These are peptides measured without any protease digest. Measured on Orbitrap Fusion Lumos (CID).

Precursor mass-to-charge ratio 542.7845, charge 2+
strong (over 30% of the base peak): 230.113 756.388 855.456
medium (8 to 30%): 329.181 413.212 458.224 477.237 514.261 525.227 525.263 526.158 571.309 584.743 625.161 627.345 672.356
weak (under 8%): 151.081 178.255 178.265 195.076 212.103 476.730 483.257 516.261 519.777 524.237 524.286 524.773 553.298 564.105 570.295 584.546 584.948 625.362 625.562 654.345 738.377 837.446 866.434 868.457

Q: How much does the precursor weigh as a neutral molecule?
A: 1083.554 Da, found by subtracting 1.00728 from the m/z and multiplying the difference by 2.

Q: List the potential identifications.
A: {"TQVELTGHSI": "99%"}

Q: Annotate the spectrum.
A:
855.456: y8
756.388: y7
230.113: b2
514.261: y5
627.345: y6
329.181: b3
413.212: y4
571.309: b5
672.356: b6
477.237: b9++
458.224: b4
738.377: y7-H2O
837.446: y8-H2O
866.434: b8
212.103: b2-H2O
654.345: b6-H2O
553.298: b5-H2O
483.257: y9-H2O++

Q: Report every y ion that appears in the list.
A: y4, y5, y6, y7 and y8.

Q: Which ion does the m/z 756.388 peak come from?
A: The peak at m/z 756.388 comes from y7, that is, the last 7 residues (ELTGHSI), charge 1+.

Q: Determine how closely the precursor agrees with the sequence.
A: We calculate m/z 542.7853, so the error is -1.5 ppm.

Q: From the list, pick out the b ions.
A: b2, b3, b4, b5, b6, b8 and b9.